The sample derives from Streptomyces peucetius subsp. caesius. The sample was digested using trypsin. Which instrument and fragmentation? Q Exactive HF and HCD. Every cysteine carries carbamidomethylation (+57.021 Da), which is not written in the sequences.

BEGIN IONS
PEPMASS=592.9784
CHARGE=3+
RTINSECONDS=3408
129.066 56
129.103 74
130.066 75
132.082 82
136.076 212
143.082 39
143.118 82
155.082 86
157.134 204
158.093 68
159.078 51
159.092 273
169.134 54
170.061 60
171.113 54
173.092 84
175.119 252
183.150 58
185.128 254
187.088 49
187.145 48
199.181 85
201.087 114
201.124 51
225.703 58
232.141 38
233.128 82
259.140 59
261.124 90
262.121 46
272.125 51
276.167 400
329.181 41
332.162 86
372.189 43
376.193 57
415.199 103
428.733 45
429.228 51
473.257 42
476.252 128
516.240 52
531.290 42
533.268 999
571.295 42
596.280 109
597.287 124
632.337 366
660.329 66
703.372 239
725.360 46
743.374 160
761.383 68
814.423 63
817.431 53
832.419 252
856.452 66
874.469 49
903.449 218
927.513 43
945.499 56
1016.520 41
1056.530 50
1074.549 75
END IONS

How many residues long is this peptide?
18 residues.

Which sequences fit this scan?
LAGSPYATLAEAVGAETR
ID confidence: high, 99%
Other possibilities: none in contention

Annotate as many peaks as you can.
y5 at 533.268 | y2 at 276.167 | y6 at 632.337 | b2 at 185.128 | y8 at 832.419 | y1 at 175.119 | y7 at 703.372 | y9 at 903.449 | imm Y at 136.076 | a2 at 157.134 | b8-H2O at 743.374 | y4 at 476.252 | int(AE) at 201.087 | int(PY) at 261.124 | int(PYA) at 332.162 | int(AT-H2O) at 155.082 | int(AT) at 173.092 | int(AV-CO) at 143.118 | int(PY-CO) at 233.128 | b11 at 1074.549 | y1-NH3 at 158.093 | b8 at 761.383 | b9-H2O at 856.452 | b7 at 660.329 | y2-NH3 at 259.140 | int(AG) at 129.066 | b10 at 945.499 | int(AV) at 171.113 | y5-NH3 at 516.240 | int(AEA) at 272.125 | b11-H2O at 1056.530 | b9 at 874.469 | b6-H2O at 571.295 | b4 at 329.181

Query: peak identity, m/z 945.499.
m/z 945.499 is b10: the first 10 residues (LAGSPYATLA), charge 1+.

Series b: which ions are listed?
b2, b4, b7, b8, b9, b10 and b11.

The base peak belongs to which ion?
That's y5 at m/z 533.268, in other words the last 5 residues (GAETR), charge 1+.